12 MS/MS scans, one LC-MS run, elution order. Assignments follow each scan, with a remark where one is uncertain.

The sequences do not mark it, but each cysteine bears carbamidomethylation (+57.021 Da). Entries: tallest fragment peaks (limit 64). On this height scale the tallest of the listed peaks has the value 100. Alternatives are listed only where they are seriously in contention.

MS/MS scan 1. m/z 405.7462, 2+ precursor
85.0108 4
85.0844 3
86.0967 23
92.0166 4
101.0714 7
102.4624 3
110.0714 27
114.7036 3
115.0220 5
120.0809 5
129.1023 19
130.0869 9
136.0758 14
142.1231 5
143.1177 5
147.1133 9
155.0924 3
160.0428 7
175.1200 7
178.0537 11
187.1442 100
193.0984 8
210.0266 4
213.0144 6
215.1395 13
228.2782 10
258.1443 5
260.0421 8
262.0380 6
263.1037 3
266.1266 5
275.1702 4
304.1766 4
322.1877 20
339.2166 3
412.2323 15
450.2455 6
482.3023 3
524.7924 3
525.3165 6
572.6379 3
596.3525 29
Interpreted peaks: y1 147.11, y2 275.17, y3 412.23, y4 525.32, y5 596.35, b2 215.14, y1-H2O 129.10, y1-NH3 130.09, y2-NH3 258.14, a2 187.14, int. HQ 266.13, int. ALH 322.19, int. ALHQ 450.25, imm. L/I 86.10, imm. Q 101.07, imm. H 110.07
Candidate peptides: {"TIALHQK": "90%"}
Calculated monoisotopic mass: 809.4759 Da
Bonds covered: 5 of 6

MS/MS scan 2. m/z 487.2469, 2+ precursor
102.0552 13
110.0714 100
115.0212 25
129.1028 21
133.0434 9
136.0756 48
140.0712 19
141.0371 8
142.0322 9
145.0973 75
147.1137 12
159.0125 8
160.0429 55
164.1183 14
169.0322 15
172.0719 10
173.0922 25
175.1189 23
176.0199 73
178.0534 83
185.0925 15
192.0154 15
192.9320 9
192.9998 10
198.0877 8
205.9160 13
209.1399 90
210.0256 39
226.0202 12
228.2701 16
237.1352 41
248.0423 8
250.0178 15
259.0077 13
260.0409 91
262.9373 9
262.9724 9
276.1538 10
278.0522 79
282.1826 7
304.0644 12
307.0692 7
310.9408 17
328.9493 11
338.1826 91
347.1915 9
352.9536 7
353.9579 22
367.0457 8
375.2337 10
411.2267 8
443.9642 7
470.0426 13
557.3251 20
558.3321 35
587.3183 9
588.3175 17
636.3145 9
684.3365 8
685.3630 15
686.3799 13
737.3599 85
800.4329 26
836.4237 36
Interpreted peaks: y1 175.12, y2 338.18, y7 737.36, y8 836.42, b2 237.14, b7 636.31, a2 209.14, imm. H 110.07, imm. Y 136.08
Candidate peptides: {"HVGGVADYR": "45%"}

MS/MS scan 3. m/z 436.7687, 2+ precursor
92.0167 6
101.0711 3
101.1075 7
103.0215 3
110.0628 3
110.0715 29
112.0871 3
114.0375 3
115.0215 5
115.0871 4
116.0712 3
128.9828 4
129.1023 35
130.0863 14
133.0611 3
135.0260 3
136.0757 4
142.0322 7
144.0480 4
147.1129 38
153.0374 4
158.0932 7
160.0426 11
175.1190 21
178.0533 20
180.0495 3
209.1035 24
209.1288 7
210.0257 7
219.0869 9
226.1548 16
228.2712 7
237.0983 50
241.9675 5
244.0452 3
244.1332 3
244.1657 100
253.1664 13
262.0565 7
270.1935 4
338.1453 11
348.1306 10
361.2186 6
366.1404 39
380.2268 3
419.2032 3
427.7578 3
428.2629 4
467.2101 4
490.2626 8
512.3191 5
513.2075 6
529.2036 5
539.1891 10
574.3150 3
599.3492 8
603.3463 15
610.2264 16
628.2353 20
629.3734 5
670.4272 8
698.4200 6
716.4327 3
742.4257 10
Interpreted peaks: y1 175.12, y3 361.22, y4 490.26, y5 603.35, y6++ 380.23, b2 270.19, b4 512.32, b5 599.35, b6 698.42, y1-NH3 158.09, y6-NH3 742.43, b2-NH3 253.17, a6 670.43, imm. R-NH3 112.09
Candidate peptides: {"LRIESVR": "95%"}
Calculated monoisotopic mass: 871.5240 Da
Bonds covered: 6 of 6

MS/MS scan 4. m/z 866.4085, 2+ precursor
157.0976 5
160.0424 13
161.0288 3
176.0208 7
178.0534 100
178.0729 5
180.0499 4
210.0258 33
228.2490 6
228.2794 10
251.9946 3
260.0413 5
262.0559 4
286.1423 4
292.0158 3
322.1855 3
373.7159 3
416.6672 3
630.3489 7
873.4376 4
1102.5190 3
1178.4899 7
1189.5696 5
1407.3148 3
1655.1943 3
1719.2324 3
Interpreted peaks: y6 630.35, y8 873.44, y10 1102.52, y11 1189.57, b2 157.10, b3 286.14
Candidate peptides: {"GVEEQSTQENPESVAK": "90%"}
Calculated monoisotopic mass: 1730.7959 Da
Bonds covered: 6 of 15

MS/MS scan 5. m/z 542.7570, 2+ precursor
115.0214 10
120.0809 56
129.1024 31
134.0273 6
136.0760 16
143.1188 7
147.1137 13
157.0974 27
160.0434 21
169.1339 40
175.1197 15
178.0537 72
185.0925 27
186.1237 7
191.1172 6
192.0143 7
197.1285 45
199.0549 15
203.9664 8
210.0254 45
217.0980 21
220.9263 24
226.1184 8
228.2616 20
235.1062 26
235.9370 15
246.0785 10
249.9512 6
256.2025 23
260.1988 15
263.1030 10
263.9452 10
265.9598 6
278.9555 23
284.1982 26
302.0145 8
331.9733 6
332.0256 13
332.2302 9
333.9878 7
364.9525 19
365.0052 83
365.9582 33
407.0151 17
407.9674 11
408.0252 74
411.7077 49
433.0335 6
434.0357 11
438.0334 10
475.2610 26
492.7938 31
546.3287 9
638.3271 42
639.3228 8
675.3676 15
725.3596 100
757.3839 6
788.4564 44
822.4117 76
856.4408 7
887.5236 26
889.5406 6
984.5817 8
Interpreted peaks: y1 175.12, y4 475.26, y5 638.33, y6 725.36, y7 822.41, y7++ 411.71, b2 263.10, a2 235.11, imm. F 120.08, imm. Y 136.08
Candidate peptides: {"FDPSYSNVR": "85%"}
Calculated monoisotopic mass: 1083.4985 Da
Bonds covered: 5 of 8

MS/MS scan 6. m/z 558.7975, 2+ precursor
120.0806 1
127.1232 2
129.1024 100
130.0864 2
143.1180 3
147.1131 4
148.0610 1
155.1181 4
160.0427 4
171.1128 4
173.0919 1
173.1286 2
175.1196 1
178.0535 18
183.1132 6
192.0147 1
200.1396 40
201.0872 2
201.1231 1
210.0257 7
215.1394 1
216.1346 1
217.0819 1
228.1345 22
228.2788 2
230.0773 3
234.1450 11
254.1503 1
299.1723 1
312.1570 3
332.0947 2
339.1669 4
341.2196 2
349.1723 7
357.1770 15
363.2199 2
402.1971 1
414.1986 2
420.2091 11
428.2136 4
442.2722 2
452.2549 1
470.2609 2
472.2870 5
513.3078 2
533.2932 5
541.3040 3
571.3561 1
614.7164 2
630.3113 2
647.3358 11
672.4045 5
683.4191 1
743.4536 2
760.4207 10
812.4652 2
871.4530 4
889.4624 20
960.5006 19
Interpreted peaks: y1 175.12, y5 647.34, y6 760.42, y7 889.46, b2 228.13, b3 357.18, b4 470.26, y5-NH3 630.31, y7-H2O 871.45, b3-H2O 339.17, b4-H2O 452.25, a2 200.14
Candidate peptides: {"NLELLAQCR": "55%"}

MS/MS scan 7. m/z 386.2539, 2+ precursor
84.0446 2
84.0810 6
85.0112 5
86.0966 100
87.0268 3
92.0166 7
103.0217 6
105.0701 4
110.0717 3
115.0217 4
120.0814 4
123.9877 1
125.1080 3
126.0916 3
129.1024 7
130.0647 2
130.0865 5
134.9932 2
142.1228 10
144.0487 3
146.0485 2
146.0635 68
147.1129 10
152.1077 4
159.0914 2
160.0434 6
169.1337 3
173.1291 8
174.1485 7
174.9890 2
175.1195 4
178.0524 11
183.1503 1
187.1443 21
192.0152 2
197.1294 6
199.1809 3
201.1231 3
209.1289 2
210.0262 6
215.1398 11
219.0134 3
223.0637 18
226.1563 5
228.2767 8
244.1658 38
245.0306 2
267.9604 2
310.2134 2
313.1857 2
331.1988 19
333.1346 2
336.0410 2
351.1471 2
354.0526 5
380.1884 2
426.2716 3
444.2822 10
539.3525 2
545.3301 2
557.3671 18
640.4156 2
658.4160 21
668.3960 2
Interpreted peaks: y1 147.11, y2 244.17, y3 331.20, y4 444.28, y5 557.37, y6 658.42, b2 215.14, y1-H2O 129.10, y1-NH3 130.09, y2-H2O 226.16, y3-H2O 313.19, y4-H2O 426.27, y5-H2O 539.35, b2-H2O 197.13, b3-H2O 310.21, a2 187.14, int. LS-CO 173.13, int. LS 201.12, imm. K-NH3 84.08, imm. L/I 86.10
Candidate peptides: {"LTILSPK": "99%"}
Calculated monoisotopic mass: 770.4902 Da
Bonds covered: 6 of 6

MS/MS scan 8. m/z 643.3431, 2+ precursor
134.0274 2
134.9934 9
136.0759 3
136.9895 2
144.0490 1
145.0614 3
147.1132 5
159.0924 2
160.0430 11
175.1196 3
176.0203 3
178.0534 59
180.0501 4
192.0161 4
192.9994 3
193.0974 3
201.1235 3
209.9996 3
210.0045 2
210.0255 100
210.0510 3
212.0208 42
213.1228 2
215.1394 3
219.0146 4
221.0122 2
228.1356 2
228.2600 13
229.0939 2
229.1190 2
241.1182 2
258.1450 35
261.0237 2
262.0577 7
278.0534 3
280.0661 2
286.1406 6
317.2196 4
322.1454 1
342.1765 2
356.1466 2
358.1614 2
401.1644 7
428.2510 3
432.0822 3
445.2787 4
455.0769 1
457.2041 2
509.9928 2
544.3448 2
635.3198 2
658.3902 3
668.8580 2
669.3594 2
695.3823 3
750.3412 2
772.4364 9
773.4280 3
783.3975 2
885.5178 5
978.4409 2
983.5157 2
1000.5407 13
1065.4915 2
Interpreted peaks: none
Candidate peptides: none found

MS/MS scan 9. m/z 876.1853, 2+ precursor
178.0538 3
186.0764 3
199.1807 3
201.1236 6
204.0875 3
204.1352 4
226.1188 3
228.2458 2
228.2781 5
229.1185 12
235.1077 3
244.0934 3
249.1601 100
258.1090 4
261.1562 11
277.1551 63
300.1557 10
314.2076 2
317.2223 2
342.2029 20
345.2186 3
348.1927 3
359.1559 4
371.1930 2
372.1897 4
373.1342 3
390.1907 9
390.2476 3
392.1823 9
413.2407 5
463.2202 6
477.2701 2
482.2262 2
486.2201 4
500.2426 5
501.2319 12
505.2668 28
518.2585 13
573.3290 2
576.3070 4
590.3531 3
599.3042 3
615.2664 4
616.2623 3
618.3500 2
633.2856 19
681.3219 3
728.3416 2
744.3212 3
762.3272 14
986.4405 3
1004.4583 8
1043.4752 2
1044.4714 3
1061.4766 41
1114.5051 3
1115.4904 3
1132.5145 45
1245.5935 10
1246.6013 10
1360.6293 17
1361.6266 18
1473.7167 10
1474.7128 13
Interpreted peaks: none
Candidate peptides: no peptide assigned

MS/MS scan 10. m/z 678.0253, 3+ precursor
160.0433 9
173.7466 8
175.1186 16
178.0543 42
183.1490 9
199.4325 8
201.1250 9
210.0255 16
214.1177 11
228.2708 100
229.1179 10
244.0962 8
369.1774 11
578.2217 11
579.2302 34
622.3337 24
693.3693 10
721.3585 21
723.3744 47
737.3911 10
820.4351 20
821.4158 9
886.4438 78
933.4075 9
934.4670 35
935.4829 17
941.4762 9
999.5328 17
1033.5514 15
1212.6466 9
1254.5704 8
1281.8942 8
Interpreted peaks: y1 175.12, y5 622.33, y6 723.37, y7 886.44, y8 999.53, y10 1212.65, b6 721.36, b7 820.44, b8 934.47, b9 1033.55, a6 693.37, int. VN 214.12
Candidate peptides: {"INHENLVNVIYTSVNFR": "99%"}
Calculated monoisotopic mass: 2031.0538 Da
Bonds covered: 8 of 16

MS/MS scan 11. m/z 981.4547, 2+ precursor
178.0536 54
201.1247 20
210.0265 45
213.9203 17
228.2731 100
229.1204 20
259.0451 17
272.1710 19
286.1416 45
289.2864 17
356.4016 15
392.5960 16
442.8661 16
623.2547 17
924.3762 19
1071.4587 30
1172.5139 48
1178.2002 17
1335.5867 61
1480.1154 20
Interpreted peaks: y2 272.17, y8 1071.46, y9 1172.51, y10 1335.59, b3 286.14
Candidate peptides: {"GIDIDIYTFNQSCYPR": "90%"}
Calculated monoisotopic mass: 1960.8989 Da
Bonds covered: 5 of 15

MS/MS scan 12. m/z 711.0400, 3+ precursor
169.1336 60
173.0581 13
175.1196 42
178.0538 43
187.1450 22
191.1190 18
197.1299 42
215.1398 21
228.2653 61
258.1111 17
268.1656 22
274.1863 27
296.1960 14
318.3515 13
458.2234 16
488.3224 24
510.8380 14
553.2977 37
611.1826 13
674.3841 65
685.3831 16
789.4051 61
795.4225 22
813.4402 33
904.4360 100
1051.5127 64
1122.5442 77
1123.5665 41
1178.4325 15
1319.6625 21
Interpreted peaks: y1 175.12, y2 274.19, y4 488.32, y6 674.38, y7 789.41, y8 904.44, y9 1051.51, y10 1122.54, b2 215.14, b8 813.44, b2-H2O 197.13, b3-H2O 296.20, b6-H2O 553.30, b8-H2O 795.42, a2 187.15, int. DG 173.06, int. ADA 258.11, int. PVA 268.17
Candidate peptides: {"LTVADALEPVAFDDGETIVR": "99%"}
Calculated monoisotopic mass: 2130.0845 Da
Bonds covered: 10 of 19

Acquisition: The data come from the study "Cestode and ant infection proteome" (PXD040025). Taxonomy: Temnothorax nylanderi. The study asks how the cestode Anomotaenia brevis changes its ant intermediate host Temnothorax nylanderi, which lives longer and changes behaviour and colour when infected. Haemolymph proteomes of infected ants and uninfected ants were compared to find parasite-secreted proteins and shifts in host proteins. The proteins underwent trypsin digestion. Recorded with HCD fragmentation (instrument: Q Exactive HF).